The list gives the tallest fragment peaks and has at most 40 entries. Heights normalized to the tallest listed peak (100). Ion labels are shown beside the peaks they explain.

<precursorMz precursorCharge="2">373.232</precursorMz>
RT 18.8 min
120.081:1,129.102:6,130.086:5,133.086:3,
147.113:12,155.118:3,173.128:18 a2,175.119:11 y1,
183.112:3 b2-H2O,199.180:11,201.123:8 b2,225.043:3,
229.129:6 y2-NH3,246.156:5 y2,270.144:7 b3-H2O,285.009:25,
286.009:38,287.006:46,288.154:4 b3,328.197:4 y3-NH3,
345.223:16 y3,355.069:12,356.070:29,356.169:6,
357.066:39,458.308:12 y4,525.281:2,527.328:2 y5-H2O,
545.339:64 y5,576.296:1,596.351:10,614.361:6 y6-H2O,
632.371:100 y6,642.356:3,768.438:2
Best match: ISSLVAR, 99%
Elemental formula: C32H60N10O10 | Calculated monoisotopic mass: 744.4494 Da | Explained intensity: 51% | Cleavages seen: 6 of 6 | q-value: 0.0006 | Species: Spironucleus salmonicida | Observed mass: 744.449 Da | Stretches of unproven order: none

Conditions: Species sampled: Spironucleus salmonicida. Sample conditions: extract: native anti-HA co-immunoprecipitation eluate. Proteins were cut into peptides with trypsin. These spectra were measured on Orbitrap Fusion Lumos.